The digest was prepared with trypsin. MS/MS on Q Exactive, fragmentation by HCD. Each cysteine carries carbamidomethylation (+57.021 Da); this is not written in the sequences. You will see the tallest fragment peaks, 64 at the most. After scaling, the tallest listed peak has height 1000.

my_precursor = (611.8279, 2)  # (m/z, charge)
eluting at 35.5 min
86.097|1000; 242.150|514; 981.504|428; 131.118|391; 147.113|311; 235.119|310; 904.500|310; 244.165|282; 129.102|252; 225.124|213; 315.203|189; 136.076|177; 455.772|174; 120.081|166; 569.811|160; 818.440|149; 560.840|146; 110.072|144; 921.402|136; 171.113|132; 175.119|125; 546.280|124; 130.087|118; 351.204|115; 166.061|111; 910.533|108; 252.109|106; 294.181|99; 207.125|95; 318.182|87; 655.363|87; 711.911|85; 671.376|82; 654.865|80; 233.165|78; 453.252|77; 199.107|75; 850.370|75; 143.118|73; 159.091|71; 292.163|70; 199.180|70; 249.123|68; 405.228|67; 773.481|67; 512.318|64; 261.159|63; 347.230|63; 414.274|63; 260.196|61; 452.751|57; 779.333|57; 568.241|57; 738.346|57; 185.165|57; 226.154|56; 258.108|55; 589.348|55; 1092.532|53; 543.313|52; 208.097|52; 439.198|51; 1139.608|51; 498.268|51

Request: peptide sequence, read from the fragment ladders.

The 2+ precursor ion, m/z 611.8279, has neutral mass 1221.641 Da.

y series, C-terminal end first, starting from the mass of water plus a proton (19.018):
y1 147.113: +128.095 = K
y2 244.165: +97.052 = P
y3 315.203: +71.038 = A
y4 414.274: +99.071 = V
y5 543.313: +129.039 = E
y6 671.376: +128.063 = Q
y7 818.440: +147.064 = F
y8 981.504: +163.064 = Y
Taking the last y ion from MH+ leaves 241.14 = a gap (could be L/I + Q, in either order)

What the steps support is (241.14 Da)YFQEVAPK; they leave the rest open.

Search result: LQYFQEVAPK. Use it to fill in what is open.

LQ weighs 241.143, for the gap of 241.14.
Its calculated mass is 1221.639 Da, and the precursor gives 1221.641.

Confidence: secure
Fragment annotation:
86.097: immonium L/I
120.081: immonium F
129.102: y1-18
130.087: y1-17
136.076: immonium Y
143.118: int. VA-28
147.113: y1
171.113: int. VA
225.124: b2-17
226.154: y2-18
242.150: b2
244.165: y2
258.108: int. QE
315.203: y3
414.274: y4
439.198: int. QYF
543.313: y5
546.280: y9-18^2+
568.241: int. YFQE
671.376: y6
818.440: y7
981.504: y8
1092.532: y9-17